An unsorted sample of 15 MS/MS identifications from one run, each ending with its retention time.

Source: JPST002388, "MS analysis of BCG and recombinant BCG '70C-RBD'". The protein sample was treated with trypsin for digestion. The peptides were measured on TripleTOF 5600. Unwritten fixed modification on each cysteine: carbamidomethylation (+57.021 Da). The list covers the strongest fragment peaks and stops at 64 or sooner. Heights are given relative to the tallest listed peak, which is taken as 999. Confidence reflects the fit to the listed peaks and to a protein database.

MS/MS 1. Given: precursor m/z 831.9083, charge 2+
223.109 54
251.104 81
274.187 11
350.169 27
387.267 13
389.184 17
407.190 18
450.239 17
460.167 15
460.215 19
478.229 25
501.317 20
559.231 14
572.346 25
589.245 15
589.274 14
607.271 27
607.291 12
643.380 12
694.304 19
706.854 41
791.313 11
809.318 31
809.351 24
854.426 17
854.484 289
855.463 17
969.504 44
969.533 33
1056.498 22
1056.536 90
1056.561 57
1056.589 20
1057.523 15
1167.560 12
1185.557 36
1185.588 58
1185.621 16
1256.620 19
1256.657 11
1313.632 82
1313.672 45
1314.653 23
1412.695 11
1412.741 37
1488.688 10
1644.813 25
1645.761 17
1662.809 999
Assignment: SYVGAESDPNAANLVR (0.99)
Assigned peaks: 223.11: a2; 251.10: b2; 274.19: y2; 350.17: b3; 387.27: y3; 389.18: b4-H2O; 407.19: b4; 450.24: a5; 460.22: b5-H2O; 478.23: b5; 501.32: y4; 572.35: y5; 589.27: b6-H2O; 607.27: b6; 643.38: y6; 694.30: b7; 706.85: y14++; 791.31: b8-H2O; 809.32: b8; 854.48: y8; 969.50: y9; 1056.54: y10; 1057.52: y10 iso1; 1167.56: y11-H2O; 1185.59: y11; 1256.62: y12; 1313.63: y13; 1314.65: y13 iso1; 1412.70: y14; 1488.69: b15; 1662.81: p
Retention time: 17.3 min

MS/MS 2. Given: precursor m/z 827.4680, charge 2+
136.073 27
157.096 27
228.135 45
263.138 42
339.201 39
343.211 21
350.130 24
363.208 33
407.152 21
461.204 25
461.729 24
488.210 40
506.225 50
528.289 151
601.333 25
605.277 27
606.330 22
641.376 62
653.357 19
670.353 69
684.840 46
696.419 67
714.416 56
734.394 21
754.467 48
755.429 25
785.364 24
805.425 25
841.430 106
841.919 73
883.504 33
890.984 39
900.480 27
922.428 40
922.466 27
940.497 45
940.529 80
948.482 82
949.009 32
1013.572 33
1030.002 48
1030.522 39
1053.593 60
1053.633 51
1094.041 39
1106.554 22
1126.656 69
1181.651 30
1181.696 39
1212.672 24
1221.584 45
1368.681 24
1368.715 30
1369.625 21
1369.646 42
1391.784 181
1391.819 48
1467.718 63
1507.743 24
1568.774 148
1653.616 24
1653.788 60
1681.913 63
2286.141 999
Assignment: VYPLQLGELLPAANR (0.99)
Assigned peaks: 136.07: Y immonium; 263.14: b2; 339.20: internal PLQ; 528.29: y5; 601.33: b5; 641.38: y6; 696.42: y13++; 714.42: b6; 754.47: y7; 883.50: y8; 900.48: b8; 940.53: y9; 1013.57: b9; 1053.59: y10; 1126.66: b10; 1181.65: y11; 1391.78: y13
Retention time: 24.7 min

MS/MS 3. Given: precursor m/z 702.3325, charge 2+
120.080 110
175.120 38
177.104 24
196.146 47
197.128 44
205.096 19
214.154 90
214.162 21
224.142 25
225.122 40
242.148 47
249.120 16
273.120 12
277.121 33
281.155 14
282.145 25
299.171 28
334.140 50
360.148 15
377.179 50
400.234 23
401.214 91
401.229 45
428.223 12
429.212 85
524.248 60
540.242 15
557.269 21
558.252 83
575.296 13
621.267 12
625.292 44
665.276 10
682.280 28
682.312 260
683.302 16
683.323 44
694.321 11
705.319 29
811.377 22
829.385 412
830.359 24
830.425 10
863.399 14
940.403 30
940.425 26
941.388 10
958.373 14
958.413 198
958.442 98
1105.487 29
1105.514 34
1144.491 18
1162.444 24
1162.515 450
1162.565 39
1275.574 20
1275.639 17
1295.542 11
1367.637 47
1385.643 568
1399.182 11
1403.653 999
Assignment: QLGFEFGTFSDR (0.99)
Assigned peaks: 120.08: F immonium; 175.12: y1; 177.10: internal GF-CO; 205.10: internal GF; 214.15: a2; 224.14: b2-H2O; 225.12: b2-NH3; 242.15: b2; 249.12: internal TF; 273.12: y2-NH3; 277.12: internal FE; 281.16: b3-H2O; 282.15: b3-NH3; 299.17: b3; 334.14: internal GFE; 360.15: y3-NH3; 377.18: y3; 428.22: b4-H2O; 429.21: b4-NH3; 524.25: y4; 557.27: b5-H2O; 558.25: b5-NH3; 575.30: b5; 625.29: y5; 665.28: y6-NH3; 682.31: y6; 683.32: y6 iso1; 705.32: b6-NH3; 811.38: y7-H2O; 829.39: y7; 863.40: b8-NH3; 940.43: y8-H2O; 941.39: y8-NH3; 958.41: y8; 1105.49: y9; 1144.49: y10-H2O; 1162.52: y10; 1275.57: y11; 1403.65: p
Retention time: 23.2 min

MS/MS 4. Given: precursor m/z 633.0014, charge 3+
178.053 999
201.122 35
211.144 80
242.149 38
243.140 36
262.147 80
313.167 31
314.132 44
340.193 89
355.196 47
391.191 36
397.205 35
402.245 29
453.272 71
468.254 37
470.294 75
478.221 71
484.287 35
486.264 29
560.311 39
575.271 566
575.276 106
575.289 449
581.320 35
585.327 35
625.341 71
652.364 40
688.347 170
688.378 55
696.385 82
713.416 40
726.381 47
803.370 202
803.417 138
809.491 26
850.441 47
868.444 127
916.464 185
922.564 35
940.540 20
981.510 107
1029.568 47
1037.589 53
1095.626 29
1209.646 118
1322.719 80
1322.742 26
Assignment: GDPIELTAALIDIPSESR (0.99)
Assigned peaks: 262.15: y2; 314.13: internal PSE; 391.19: y3; 453.27: internal PIEL; 478.22: y4; 575.28: y5; 625.34: b6; 688.35: y6; 726.38: b7; 803.37: y7; 850.44: b9-H2O; 868.44: b9; 916.46: y8; 981.51: b10; 1029.57: y9; 1209.65: b12; 1322.72: b13
Retention time: 26.0 min

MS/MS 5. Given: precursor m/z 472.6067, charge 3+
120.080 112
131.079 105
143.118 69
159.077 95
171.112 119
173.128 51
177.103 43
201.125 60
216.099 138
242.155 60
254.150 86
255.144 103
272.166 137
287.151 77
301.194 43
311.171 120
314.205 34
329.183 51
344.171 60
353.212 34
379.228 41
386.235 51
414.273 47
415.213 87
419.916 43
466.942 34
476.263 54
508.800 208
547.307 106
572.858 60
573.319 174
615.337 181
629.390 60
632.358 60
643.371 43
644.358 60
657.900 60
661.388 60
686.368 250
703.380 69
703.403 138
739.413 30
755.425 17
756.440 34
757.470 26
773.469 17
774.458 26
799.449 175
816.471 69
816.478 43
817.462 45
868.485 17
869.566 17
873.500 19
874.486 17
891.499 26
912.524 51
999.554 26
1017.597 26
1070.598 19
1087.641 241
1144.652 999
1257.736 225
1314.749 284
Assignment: TGLGASLLAGFRPR (0.99)
Assigned peaks: 120.08: F immonium; 131.08: a2; 143.12: internal GL-CO; 159.08: b2; 171.11: internal GL; 173.13: internal SL-CO; 201.13: internal SL; 216.10: internal GAS; 242.16: internal LGA; 254.15: b3-H2O; 255.14: y2-NH3; 272.17: b3; 301.19: a4; 311.17: b4-H2O; 314.21: internal SLL; 329.18: b4; 419.92: y12+++; 466.94: p-NH3+++; 508.80: y9++; 615.34: y5-NH3; 629.39: y12++; 632.36: y5; 657.90: y13++; 686.37: y6-NH3; 703.40: y6; 799.45: y7-NH3; 816.48: y7; 912.52: y8-NH3; 999.55: y9-NH3; 1070.60: y10-NH3; 1087.64: y10; 1144.65: b12; 1257.74: y12; 1314.75: y13
Retention time: 22.4 min

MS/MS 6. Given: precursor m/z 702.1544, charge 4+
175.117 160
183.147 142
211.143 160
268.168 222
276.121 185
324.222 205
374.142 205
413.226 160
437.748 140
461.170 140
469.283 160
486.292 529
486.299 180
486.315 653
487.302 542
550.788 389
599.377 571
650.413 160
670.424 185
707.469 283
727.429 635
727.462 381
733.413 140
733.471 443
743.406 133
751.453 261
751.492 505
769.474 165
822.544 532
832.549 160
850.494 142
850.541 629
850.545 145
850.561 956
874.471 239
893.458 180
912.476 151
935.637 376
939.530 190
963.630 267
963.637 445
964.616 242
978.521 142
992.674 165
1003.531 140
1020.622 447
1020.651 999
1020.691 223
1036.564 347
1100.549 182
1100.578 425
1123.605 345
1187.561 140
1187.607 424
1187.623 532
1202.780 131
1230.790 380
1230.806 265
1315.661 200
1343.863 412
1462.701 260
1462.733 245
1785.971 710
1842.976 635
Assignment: LIRPVATVLGPLLFQSPEM(ox)GALPTLR (0.99)
Assigned peaks: 175.12: y1; 183.15: internal PL-CO; 211.14: internal PL; 268.17: internal PVA; 324.22: internal PLL; 374.14: internal PEM(ox); 437.75: y8++; 461.17: internal SPEM(ox); 469.28: y4-NH3; 486.30: y4; 550.79: y10++; 599.38: y5; 650.41: b6; 670.42: y6; 727.46: y7; 733.47: b7-H2O; 751.49: b7; 822.54: a8; 832.55: b8-H2O; 850.55: b8; 874.47: y8; 893.46: y16++; 935.64: a9; 939.53: y9-CH4SO; 963.64: b9; 978.52: y18++; 1003.53: y9; 1020.65: b10; 1036.56: y10-CH4SO; 1100.58: y10; 1123.61: y11-CH4SO; 1187.61: y11; 1202.78: a12; 1230.79: b12; 1315.66: y12; 1343.86: b13; 1462.73: y13; 1785.97: y16; 1842.98: y17
Retention time: 26.2 min

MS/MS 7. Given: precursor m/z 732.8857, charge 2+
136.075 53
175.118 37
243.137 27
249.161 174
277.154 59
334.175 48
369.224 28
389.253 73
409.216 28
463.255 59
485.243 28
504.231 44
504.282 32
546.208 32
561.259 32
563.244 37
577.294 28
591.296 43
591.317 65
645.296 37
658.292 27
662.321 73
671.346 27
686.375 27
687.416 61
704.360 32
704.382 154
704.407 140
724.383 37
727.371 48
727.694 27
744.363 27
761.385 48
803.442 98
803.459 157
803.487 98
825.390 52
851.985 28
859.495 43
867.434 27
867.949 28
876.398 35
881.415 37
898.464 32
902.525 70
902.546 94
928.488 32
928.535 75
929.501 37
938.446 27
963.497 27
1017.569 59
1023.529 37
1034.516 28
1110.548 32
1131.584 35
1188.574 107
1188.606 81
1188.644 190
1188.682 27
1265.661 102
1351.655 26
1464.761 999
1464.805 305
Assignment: YLGNDVVLSDTLR (0.99)
Assigned peaks: 136.08: Y immonium; 175.12: y1; 249.16: a2; 277.15: b2; 334.18: b3; 389.25: y3; 504.28: y4; 546.21: b5-NH3; 563.24: b5; 591.32: y5; 645.30: b6-NH3; 662.32: b6; 686.38: y6-H2O; 704.38: y6; 724.38: p-NH3++; 744.36: b7-NH3; 761.39: b7; 803.46: y7; 902.53: y8; 1017.57: y9; 1131.58: y10; 1188.61: y11; 1464.76: p
Retention time: 21.1 min

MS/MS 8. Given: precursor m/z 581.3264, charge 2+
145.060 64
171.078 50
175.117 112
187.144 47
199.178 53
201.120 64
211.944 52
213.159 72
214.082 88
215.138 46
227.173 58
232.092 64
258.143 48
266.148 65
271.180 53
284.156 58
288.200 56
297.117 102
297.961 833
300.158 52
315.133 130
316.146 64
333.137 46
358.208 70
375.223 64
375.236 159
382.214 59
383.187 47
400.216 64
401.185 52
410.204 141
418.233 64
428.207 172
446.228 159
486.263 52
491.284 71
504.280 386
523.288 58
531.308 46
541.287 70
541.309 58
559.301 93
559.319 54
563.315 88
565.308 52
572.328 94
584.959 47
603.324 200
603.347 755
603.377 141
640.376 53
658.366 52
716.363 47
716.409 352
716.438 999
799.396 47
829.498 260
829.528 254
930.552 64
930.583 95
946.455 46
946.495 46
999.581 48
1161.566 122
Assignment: SGSTLLVESLR (0.99)
Assigned peaks: 145.06: b2; 175.12: y1; 187.14: internal TL-CO; 199.18: internal LL-CO; 201.12: internal SL; 213.16: internal LV; 214.08: b3-H2O; 215.14: internal TL; 227.17: internal LL; 232.09: b3; 271.18: y2-NH3; 288.20: y2; 315.13: b4-H2O; 316.15: internal VES; 333.14: b4; 358.21: y3-NH3; 375.24: y3; 418.23: a5; 428.21: b5-H2O; 446.23: b5; 486.26: y4-H2O; 504.28: y4; 531.31: a6; 541.31: b6-H2O; 559.30: b6; 572.33: p-H2O++; 603.35: y5; 640.38: b7-H2O; 658.37: b7; 716.44: y6; 829.53: y7; 930.55: y8; 999.58: y9-H2O
Retention time: 19.9 min

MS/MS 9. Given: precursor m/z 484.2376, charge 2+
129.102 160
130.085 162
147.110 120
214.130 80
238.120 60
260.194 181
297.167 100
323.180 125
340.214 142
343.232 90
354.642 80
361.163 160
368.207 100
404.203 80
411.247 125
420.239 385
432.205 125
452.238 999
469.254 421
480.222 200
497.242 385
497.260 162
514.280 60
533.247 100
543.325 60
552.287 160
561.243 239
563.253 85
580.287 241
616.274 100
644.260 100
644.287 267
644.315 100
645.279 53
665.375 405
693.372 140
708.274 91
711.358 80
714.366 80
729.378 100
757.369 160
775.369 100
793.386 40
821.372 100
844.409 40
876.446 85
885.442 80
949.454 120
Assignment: RGM(ox)AEM(ox)LK (0.99)
Assigned peaks: 129.10: y1-H2O; 130.09: y1-NH3; 147.11: y1; 214.13: b2; 260.19: y2; 297.17: b3-CH4SO; 343.23: y3-CH4SO; 354.64: b6++; 361.16: b3; 368.21: b4-CH4SO; 404.20: a4; 432.21: b4; 452.24: p-CH4SO++; 497.24: b5-CH4SO; 533.25: a5; 561.24: b5; 644.29: b6-CH4SO; 645.28: b6-CH4SO iso1; 708.27: b6; 757.37: b7-CH4SO; 821.37: b7
Retention time: 8.7 min

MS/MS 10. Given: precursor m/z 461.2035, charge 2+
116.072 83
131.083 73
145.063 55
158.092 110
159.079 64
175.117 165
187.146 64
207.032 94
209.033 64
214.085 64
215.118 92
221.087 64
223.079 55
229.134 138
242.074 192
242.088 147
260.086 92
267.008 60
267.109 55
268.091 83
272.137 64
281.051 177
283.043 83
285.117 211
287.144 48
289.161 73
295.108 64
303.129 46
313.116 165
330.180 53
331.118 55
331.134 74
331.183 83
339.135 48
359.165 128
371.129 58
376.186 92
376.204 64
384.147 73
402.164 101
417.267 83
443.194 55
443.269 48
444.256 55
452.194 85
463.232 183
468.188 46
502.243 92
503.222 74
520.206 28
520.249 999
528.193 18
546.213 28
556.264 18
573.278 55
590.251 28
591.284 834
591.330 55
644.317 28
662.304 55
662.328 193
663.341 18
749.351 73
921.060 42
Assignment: GDSAAGSSGGR (0.99)
Assigned peaks: 131.08: internal SA-CO; 145.06: a2; 158.09: y1-NH3; 159.08: internal SA; 175.12: y1; 215.12: y2-NH3; 242.07: b3-H2O; 260.09: b3; 272.14: y3-NH3; 287.14: y7-H2O++; 289.16: y3; 303.13: a4; 313.12: b4-H2O; 331.12: b4; 359.17: y4-NH3; 376.19: y4; 384.15: b5-H2O; 402.16: b5; 452.19: p-H2O++; 463.23: y5; 502.24: y6-H2O; 503.22: y6-NH3; 520.25: y6; 528.19: b7-H2O; 546.21: b7; 573.28: y7-H2O; 591.28: y7; 644.32: y8-H2O; 662.33: y8; 663.34: y8 iso1; 749.35: y9
Retention time: 4.5 min

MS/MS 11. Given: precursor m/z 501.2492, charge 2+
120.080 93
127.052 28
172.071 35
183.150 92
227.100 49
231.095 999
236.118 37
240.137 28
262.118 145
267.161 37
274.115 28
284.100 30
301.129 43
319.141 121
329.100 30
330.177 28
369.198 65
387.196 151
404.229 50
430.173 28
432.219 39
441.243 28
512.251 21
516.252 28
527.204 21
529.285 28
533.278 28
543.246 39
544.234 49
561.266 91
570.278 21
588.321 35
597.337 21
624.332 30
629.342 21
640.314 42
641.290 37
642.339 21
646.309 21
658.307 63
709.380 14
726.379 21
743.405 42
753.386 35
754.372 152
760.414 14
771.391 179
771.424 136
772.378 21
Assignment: FNGLEPIPD (0.99)
Assigned peaks: 120.08: F immonium; 172.07: internal NG; 227.10: internal EP; 231.10: y2; 262.12: b2; 301.13: b3-H2O; 319.14: b3; 404.23: a4; 432.22: b4; 441.24: y4; 533.28: a5; 543.25: b5-H2O; 544.23: b5-NH3; 561.27: b5; 570.28: y5; 640.31: b6-H2O; 641.29: b6-NH3; 658.31: b6; 743.41: a7; 753.39: b7-H2O; 754.37: b7-NH3; 771.39: b7
Retention time: 21.4 min

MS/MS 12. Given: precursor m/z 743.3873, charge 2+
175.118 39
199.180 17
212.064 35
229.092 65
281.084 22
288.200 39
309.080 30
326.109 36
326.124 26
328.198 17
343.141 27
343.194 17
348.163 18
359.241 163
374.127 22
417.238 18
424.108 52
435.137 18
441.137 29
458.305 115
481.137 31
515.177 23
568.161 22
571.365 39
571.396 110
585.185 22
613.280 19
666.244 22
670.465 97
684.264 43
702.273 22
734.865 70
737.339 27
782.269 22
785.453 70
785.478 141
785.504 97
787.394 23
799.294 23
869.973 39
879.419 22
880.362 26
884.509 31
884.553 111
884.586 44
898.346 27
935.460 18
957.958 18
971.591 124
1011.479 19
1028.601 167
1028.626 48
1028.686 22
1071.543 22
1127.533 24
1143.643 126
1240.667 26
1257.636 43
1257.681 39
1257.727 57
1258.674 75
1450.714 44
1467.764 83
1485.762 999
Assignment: NNNDGSVDVLVALR (0.99)
Assigned peaks: 175.12: y1; 212.06: b2-NH3; 229.09: b2; 288.20: y2; 326.11: b3-NH3; 343.14: b3; 359.24: y3; 374.13: internal NDGS; 441.14: b4-NH3; 458.31: y4; 515.18: b5; 571.40: y5; 585.19: b6-NH3; 670.47: y6; 684.26: b7-NH3; 734.87: p-NH3++; 785.48: y7; 799.29: b8-NH3; 884.55: y8; 898.35: b9-NH3; 971.59: y9; 1028.60: y10; 1127.53: b11; 1143.64: y11; 1240.67: y12-NH3; 1257.68: y12; 1485.76: p
Retention time: 21.9 min

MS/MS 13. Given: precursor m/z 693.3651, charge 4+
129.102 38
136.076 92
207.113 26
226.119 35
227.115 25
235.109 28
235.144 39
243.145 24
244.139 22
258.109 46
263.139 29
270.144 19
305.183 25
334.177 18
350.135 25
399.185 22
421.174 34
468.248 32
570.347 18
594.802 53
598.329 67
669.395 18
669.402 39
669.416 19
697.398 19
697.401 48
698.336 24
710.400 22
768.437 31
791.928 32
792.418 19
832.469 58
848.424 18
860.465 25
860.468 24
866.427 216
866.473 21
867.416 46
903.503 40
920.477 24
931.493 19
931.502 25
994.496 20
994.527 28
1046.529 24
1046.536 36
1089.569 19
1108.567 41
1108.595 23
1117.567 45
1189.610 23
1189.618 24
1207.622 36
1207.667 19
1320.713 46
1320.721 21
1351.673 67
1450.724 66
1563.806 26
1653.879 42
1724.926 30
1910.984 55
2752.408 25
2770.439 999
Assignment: SRKPEVYADAAYVIVNKPATEYTGK (0.99)
Assigned peaks: 129.10: y1-H2O; 136.08: Y immonium; 207.11: internal YA-CO; 226.12: y4-NH3++; 227.12: b2-NH3; 235.11: internal YA; 235.14: b4++; 243.15: internal NK; 244.14: b2; 258.11: internal ADA; 263.14: internal VY; 270.14: internal PAT; 305.18: y3; 334.18: internal VYA; 350.14: internal YAD; 399.19: internal PATE; 421.17: internal YADA; 468.25: y4; 594.80: b11++; 598.33: b5; 669.40: a6; 697.40: b6; 698.34: y6; 710.40: y13++; 791.93: y14++; 792.42: y14++ iso1; 832.47: a7; 848.42: y8-H2O; 860.47: b7; 866.43: y8; 867.42: y8 iso1; 903.50: a8; 920.48: y17++; 931.50: b8; 994.53: y9; 1046.53: b9; 1089.57: a10; 1108.57: y10; 1117.57: b10; 1189.62: y11-H2O; 1207.62: y11; 1320.71: y12; 1351.67: b12; 1450.72: b13; 1563.81: b14; 1653.88: y15; 1724.93: y16; 1910.98: y18; 2770.44: p
Retention time: 18.3 min

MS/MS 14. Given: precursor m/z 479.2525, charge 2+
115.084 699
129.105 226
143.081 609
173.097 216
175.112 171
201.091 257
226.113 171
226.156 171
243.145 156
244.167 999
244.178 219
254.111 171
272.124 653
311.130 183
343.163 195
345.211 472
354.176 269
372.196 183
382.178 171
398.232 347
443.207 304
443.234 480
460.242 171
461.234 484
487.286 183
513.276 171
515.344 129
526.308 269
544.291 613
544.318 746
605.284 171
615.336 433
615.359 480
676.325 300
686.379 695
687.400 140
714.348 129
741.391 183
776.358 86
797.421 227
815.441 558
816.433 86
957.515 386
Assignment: AAEAAGAATPK (0.99)
Assigned peaks: 115.08: a2; 129.11: y1-H2O; 143.08: b2; 201.09: internal AE; 226.16: y2-H2O; 244.17: y2; 254.11: b3-H2O; 272.12: b3; 343.16: b4; 345.21: y3; 398.23: y4-H2O; 487.29: y5; 526.31: y6-H2O; 544.32: y6; 615.34: y7; 686.38: y8; 714.35: b9; 797.42: y9-H2O; 815.44: y9; 816.43: y9 iso1
Retention time: 10.0 min

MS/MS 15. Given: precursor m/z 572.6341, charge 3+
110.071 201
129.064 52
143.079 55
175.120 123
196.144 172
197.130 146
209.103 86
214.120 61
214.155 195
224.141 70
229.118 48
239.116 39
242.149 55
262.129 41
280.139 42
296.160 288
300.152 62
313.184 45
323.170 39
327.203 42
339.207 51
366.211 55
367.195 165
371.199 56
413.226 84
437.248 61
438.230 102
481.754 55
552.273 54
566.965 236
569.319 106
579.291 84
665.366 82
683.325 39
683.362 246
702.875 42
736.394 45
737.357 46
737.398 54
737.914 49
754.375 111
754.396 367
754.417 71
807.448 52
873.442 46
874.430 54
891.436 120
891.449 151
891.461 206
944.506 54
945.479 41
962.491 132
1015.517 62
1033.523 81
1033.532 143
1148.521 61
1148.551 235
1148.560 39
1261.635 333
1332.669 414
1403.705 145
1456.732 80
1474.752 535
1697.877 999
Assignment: QIAAALDAAHANGVTHR (0.99)
Assigned peaks: 110.07: H immonium; 143.08: internal AA; 175.12: y1; 209.10: internal AH; 214.12: internal AAA; 214.16: a2; 224.14: b2-H2O; 229.12: internal LD; 239.12: internal TH; 242.15: b2; 280.14: internal AAH; 296.16: b3-NH3; 300.15: internal ALD; 313.18: b3; 327.20: internal IAAA; 366.21: b4-H2O; 367.20: b4-NH3; 413.23: y3; 437.25: b5-H2O; 438.23: b5-NH3; 481.75: b10++; 552.27: y5-NH3; 566.97: p-NH3+++; 569.32: y5; 665.37: b7-H2O; 683.36: b7; 702.88: b15++; 736.39: b8-H2O; 737.36: y7-NH3; 737.40: b8-NH3; 754.40: y7; 754.42: b8; 807.45: b9-H2O; 873.44: y8-H2O; 874.43: y8-NH3; 891.45: y8; 944.51: b10-H2O; 945.48: b10-NH3; 962.49: b10; 1015.52: b11-H2O; 1033.53: b11; 1148.55: y11; 1261.64: y12; 1332.67: y13; 1403.71: y14; 1456.73: y15-H2O; 1474.75: y15
Retention time: 14.8 min